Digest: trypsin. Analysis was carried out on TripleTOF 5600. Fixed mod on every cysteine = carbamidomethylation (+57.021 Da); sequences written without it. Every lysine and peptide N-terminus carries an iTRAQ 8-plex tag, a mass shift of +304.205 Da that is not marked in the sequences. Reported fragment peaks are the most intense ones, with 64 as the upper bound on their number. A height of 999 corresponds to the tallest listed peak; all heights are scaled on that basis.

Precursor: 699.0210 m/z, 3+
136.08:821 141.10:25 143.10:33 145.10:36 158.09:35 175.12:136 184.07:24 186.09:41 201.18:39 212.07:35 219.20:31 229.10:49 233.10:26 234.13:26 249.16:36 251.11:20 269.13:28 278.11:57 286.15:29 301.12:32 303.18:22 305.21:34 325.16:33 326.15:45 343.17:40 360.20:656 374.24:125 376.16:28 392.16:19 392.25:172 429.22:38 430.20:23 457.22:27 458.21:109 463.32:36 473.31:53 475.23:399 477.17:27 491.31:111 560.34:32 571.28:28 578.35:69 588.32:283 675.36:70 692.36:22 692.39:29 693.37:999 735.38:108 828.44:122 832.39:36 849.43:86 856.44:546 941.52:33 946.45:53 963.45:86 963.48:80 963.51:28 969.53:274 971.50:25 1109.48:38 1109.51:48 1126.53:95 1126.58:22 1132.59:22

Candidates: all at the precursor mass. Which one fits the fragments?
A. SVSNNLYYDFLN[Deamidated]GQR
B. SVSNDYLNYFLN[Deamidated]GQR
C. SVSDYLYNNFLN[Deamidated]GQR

Best fit: C
Matched b and y ions per candidate: 10 for A, 10 for B and 16 for C.

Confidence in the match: confident, 99%
Fragment ions:
- immonium Y, 136.08
- y1-NH3, 158.09
- y1, 175.12
- internal GQ, 186.09
- internal NN, 229.10
- internal YN, 278.11
- y2-NH3, 286.15
- internal N[Deamidated]GQ, 301.12
- y2, 303.18
- cleaved tag, 305.21
- y3-NH3, 343.17
- y3, 360.20
- internal NNF, 376.16
- internal YNN, 392.16
- b1, 392.25
- y4-H2O, 457.22
- y4-NH3, 458.21
- a2, 463.32
- b2-H2O, 473.31
- y4, 475.23
- b2, 491.31
- b3-H2O, 560.34
- y5-NH3, 571.28
- b3, 578.35
- y5, 588.32
- b4-H2O, 675.36
- b4, 693.37
- y6, 735.38
- a5, 828.44
- y7-NH3, 832.39
- y7, 849.43
- b5, 856.44
- y8-NH3, 946.45
- y8, 963.45
- b6, 969.53
- y9-NH3, 1109.51
- y9, 1126.53
- b7, 1132.59